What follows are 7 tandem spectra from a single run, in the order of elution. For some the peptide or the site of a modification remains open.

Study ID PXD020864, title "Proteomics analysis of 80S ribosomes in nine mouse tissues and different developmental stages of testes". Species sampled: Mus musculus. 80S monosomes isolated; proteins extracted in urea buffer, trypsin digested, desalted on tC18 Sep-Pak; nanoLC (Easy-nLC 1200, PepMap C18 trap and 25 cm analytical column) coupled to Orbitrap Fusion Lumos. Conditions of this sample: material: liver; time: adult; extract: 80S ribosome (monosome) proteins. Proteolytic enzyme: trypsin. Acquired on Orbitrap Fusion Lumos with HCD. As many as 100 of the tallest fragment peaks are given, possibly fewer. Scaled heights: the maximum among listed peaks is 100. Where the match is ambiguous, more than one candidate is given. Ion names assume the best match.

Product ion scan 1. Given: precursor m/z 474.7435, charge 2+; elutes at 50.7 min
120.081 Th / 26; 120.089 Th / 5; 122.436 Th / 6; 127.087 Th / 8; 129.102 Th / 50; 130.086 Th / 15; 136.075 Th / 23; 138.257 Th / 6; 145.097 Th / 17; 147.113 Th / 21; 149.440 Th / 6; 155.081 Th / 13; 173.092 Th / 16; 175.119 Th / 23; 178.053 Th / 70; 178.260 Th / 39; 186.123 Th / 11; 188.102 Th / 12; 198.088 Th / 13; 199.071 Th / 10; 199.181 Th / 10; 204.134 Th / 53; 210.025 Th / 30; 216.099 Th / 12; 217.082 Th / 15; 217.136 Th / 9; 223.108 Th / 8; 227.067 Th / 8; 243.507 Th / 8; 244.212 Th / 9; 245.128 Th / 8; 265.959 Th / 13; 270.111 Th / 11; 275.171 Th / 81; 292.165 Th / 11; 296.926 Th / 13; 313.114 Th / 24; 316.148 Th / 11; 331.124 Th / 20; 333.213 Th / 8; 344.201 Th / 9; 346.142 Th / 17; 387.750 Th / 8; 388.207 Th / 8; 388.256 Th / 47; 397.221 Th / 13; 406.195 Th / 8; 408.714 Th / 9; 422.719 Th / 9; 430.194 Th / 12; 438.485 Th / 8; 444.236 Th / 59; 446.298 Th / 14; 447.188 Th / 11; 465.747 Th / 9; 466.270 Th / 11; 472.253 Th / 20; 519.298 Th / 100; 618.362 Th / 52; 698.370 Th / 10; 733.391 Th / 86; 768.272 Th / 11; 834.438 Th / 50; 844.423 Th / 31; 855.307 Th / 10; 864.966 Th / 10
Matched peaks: 147.113 (y1 +K), 204.134 (y2 +G), 275.171 (y3 +A), 388.256 (y4 +I), 519.298 (y5 +M), 618.362 (y6 +V), 733.391 (y7 +D), 834.438 (y8 +T), 216.099 (b2 +[+43.0058]-AT), 331.124 (b3 +D), 430.194 (b4 +V), 129.102 (y1-H2O), 130.086 (y1-NH3), 186.123 (y2-H2O), 408.714 (y8-H2O++), 198.088 (b2-H2O), 313.114 (b3-H2O), 188.102 (a2), 199.071 (int TD-H2O), 217.082 (int TD), 316.148 (int TDV), 344.201 (int VMI), 346.142 (int DVM), 447.188 (int TDVM)
Possible identities:
1) [+43.0058]-ATDVMIAGK: fairly confident, 85%
Chemical formula: C39H69N11O14S | Precursor error: -2.3 ppm | Matched intensity: 54%

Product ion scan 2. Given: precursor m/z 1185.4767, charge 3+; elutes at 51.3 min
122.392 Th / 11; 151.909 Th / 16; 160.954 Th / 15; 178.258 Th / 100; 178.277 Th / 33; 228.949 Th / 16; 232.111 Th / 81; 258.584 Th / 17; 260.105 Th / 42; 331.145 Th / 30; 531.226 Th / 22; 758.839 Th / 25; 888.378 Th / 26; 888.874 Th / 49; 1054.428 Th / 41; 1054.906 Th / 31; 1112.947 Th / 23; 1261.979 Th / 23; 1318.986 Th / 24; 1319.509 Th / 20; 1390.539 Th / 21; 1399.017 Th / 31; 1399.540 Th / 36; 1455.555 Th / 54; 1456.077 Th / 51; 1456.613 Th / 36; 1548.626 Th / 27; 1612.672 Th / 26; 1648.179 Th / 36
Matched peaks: 758.839 (y12++), 888.378 (y15++ +GSD), 1054.428 (y18++ +C[+57.0215]GD), 1261.979 (y22++), 1319.509 (y23++ +N[+0.9840]), 1399.540 (y24++ +C[+57.0215]), 1456.077 (y25++ +L), 1612.672 (y28++ +EAL), 1648.179 (y29++ +A), 260.105 (b2 +C[+57.0215]V), 331.145 (b3 +A), 531.226 (b5 +EA), 1390.539 (y24-H2O++), 232.111 (a2), 888.874 (y15++ M+1)
Possible identities:
1) C[+57.0215]VAEALLC[+57.0215]N[+0.9840]GQDDC[+57.0215]GDGSDERGC[+57.0215]HVNEC[+57.0215]LSR: fairly confident, 85%
Chemical formula: C135H216N46O57S5 | Precursor error: +1.7 ppm | Matched intensity: 55% | Species: Mus musculus

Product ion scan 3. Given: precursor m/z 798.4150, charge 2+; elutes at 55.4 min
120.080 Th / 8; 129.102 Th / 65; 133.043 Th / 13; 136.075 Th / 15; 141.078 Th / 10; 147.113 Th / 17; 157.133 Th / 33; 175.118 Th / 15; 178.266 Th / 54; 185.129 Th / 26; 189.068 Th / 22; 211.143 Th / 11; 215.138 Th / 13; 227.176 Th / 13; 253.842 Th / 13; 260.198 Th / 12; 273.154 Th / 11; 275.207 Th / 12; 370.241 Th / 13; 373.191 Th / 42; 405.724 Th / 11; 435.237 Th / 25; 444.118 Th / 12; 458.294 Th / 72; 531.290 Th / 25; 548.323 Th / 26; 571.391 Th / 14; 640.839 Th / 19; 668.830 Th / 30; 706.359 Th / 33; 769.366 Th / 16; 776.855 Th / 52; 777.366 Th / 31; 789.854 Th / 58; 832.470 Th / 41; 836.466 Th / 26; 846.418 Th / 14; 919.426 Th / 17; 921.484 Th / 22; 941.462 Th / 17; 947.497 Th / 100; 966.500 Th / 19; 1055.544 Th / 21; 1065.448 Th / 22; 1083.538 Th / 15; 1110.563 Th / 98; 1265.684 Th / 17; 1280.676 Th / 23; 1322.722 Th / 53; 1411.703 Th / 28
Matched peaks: 147.113 (y1 +K), 275.207 (y2 +K), 435.237 (y3 +C[+57.0215]), 548.323 (y4 +L), 832.470 (y7 +GQV), 947.497 (y8 +N[+0.9840]), 1110.563 (y9 +Y), 1280.676 (y11 +GL), 640.839 (y11++), 1411.703 (y12 +M), 706.359 (y12++), 185.129 (b2 +AL), 373.191 (b4 +MG), 129.102 (y1-H2O), 531.290 (y4-NH3), 157.133 (a2), 189.068 (int MG), 133.043 (imm(C(cam))), 136.075 (imm(Y))
Possible identities:
1) ALMGLYN[+0.9840]GQVLC[+57.0215]KK: confident, 99%
Chemical formula: C70H118N18O20S2 | Precursor error: -3.6 ppm | Matched intensity: 48% | Species: Mus musculus

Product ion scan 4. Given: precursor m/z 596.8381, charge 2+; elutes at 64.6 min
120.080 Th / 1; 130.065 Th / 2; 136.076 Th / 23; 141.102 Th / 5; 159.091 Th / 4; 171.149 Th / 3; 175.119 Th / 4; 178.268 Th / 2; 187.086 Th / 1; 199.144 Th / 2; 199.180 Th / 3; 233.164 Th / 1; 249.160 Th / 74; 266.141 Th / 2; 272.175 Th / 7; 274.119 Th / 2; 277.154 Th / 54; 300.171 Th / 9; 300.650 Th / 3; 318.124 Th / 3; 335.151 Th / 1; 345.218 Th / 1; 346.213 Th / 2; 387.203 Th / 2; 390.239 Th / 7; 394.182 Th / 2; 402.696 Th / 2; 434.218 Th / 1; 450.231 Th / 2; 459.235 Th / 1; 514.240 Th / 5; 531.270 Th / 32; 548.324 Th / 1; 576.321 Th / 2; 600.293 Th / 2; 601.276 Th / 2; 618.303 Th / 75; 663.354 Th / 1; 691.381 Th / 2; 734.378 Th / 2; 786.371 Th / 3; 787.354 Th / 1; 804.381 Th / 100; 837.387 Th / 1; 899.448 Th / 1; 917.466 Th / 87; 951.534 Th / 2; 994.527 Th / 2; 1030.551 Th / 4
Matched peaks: none
Possible identities: no confident match

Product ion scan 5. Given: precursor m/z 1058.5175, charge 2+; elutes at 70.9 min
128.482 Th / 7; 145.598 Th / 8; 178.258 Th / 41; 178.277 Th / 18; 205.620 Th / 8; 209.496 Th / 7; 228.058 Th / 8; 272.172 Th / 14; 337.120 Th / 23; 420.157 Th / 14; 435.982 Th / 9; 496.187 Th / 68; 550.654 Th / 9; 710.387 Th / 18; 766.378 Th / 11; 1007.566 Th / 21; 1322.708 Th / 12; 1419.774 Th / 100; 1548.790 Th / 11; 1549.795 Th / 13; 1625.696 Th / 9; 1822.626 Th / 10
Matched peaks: 272.172 (y2 +PR), 1007.566 (y8), 1322.708 (y11 +SLD), 1419.774 (y12 +P), 710.387 (y12++), 1548.790 (y13 +E), 420.157 (b4), 1549.795 (y13 M+1)
Possible identities:
1) TSAC[+57.0215]FEPSLDYMVTKIPR picked at isotope +1: fairly confident, 90%
Chemical formula: C93H147N23O29S2 | Matched intensity: 46% | Species: Mus musculus

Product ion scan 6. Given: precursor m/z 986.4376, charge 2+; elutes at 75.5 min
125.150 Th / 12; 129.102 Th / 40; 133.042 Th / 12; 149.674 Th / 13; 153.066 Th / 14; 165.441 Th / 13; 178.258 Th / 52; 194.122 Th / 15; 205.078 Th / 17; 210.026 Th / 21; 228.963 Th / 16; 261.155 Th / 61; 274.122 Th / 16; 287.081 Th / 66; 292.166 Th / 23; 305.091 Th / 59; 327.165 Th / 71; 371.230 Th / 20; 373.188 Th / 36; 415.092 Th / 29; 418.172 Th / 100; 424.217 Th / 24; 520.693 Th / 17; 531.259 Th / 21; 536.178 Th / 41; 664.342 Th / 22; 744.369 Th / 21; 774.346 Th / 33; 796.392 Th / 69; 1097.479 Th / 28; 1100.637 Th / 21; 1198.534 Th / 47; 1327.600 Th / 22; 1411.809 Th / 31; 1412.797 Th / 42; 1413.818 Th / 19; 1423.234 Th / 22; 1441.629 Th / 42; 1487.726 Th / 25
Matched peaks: 261.155 (y2 +KN), 424.217 (y3 +Y), 796.392 (y6 +PFQ), 1097.479 (y9 +GDE), 1198.534 (y10 +T), 1327.600 (y11 +E), 1441.629 (y12 +N), 305.091 (b2 +[+43.0058]-TC[+57.0215]), 418.172 (b3 +L), 531.259 (b4 +L), 774.346 (b6 +NE), 287.081 (b2-H2O), 274.122 (int C[+57.0215]L), 292.166 (int YK), 373.188 (int PFQ), 664.342 (int PFQYK), 133.042 (imm(C(cam)))
Possible identities:
1) [+43.0058]-TC[+57.0215]LLNETGDEPFQYKN: fairly confident, 90%
Chemical formula: C84H126N22O31S | Precursor error: -3.7 ppm | Matched intensity: 54%

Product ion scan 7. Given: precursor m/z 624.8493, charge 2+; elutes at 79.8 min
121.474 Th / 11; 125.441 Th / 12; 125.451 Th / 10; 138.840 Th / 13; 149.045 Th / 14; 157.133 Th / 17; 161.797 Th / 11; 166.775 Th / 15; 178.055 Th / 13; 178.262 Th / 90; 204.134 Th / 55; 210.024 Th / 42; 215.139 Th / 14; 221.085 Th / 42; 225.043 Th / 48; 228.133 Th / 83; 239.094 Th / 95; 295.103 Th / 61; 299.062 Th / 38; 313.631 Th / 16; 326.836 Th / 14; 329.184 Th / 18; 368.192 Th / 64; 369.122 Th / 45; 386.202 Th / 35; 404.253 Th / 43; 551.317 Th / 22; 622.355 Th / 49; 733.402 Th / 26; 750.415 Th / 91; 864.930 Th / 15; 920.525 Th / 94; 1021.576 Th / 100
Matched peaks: 204.134 (y2 +GK), 404.253 (y4 +TV), 551.317 (y5 +F), 622.355 (y6 +A), 750.415 (y7 +Q), 920.525 (y9 +GI), 1021.576 (y10 +T), 228.133 (b2 +[+43.0058]-AI), 329.184 (b3 +T), 386.202 (b4 +G), 733.402 (y7-NH3), 368.192 (b4-H2O), 215.139 (int IT)
Possible identities:
1) [+43.0058]-AITGIQAFTVGK: fairly confident, 90%
Chemical formula: C56H93N15O17 | Precursor error: -2.7 ppm | Matched intensity: 53% | Species: Mus musculus